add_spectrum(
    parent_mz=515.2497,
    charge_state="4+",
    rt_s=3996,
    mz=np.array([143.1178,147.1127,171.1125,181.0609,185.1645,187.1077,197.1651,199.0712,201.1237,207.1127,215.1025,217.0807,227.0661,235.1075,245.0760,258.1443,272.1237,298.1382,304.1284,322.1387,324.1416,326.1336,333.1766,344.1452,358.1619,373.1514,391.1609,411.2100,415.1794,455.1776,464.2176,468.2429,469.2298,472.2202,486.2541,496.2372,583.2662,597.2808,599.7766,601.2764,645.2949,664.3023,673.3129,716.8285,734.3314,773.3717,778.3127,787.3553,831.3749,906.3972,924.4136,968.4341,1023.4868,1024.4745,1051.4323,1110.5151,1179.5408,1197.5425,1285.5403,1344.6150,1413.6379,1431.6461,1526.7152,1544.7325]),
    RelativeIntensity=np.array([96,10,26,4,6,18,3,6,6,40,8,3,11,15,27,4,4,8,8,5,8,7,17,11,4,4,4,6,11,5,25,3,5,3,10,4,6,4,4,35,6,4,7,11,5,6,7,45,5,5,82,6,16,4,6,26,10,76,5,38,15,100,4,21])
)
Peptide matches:
1. GLEDVISFSSVHWHMGEK (near certain)
Mods: none
Calculated monoisotopic mass: 2056.9677 Da
Error: +1.0 ppm
Intensity explained: 84%
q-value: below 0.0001
Protein: Glutathione S-transferase omega-like 2 (SMACR_01776, A0A8S9A670)
Precursor neutral mass: 2056.970 Da
Order not shown by the fragments: G1-L2, E3-D4, G16-E17
Peak identities: 143.1178 -> a2 | 147.1127 -> y1 | 171.1125 -> b2 | 187.1077 -> int(SV) | 201.1237 -> int(IS) | 207.1127 -> int(SF-CO) | 215.1025 -> int(DV) | 217.0807 -> int(ED-CO) | 227.0661 -> int(ED-H2O) | 235.1075 -> int(SF) | 245.0760 -> int(ED) | 258.1443 -> y2-H2O | 304.1284 -> int(SFS-H2O) | 322.1387 -> int(SFS) | 326.1336 -> int(EDV-H2O) | 333.1766 -> y3 | 344.1452 -> int(EDV) | 358.1619 -> int(LED) | 415.1794 -> b4 | 464.2176 -> y4 | 496.2372 -> b5-H2O | 583.2662 -> y5-H2O | 601.2764 -> y5 | 664.3023 -> y11-NH3²⁺ | 787.3553 -> y6 | 906.3972 -> y7-H2O | 924.4136 -> y7 | 1023.4868 -> y8 | 1110.5151 -> y9 | 1179.5408 -> y10-H2O | 1197.5425 -> y10 | 1344.6150 -> y11 | 1413.6379 -> y12-H2O | 1431.6461 -> y12 | 1526.7152 -> y13-H2O | 1544.7325 -> y13

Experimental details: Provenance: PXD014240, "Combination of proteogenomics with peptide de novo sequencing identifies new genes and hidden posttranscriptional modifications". Sample organism: Sordaria macrospora. Conditions of this sample: strain: R19027 (wild type); genotype: wild type; genome: PRJNA391581; material: mycelium; time: 7 days; medium: BMM liquid medium; method: trypsin digestion, pH 8. enzyme=trypsin.